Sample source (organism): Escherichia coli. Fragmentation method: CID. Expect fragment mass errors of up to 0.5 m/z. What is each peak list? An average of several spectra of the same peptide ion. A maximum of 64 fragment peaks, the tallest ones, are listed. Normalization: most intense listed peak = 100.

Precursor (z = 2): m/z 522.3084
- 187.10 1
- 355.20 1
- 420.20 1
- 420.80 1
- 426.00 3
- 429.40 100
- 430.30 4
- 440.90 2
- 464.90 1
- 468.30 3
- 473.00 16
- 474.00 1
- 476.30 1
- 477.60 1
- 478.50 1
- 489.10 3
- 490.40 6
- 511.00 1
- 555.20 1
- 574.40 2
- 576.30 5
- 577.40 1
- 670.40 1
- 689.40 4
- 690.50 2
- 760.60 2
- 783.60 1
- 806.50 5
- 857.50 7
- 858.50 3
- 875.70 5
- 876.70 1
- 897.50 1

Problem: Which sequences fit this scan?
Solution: VSPAISTLQK [99%]

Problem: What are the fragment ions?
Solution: y8++ at 429.40, b5 at 468.30, y9++ at 473.00, y5 at 576.30, y5 iso1 at 577.40, y6 at 689.40, y6 iso1 at 690.50, y8 at 857.50, y8 iso1 at 858.50, b9 at 897.50

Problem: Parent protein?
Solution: HTH-type transcriptional regulator PuuR (puuR, P0A9U6), residues 45 to 54.

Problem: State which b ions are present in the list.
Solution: b5 and b9.

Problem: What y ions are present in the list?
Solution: y5, y6, y8 and y9.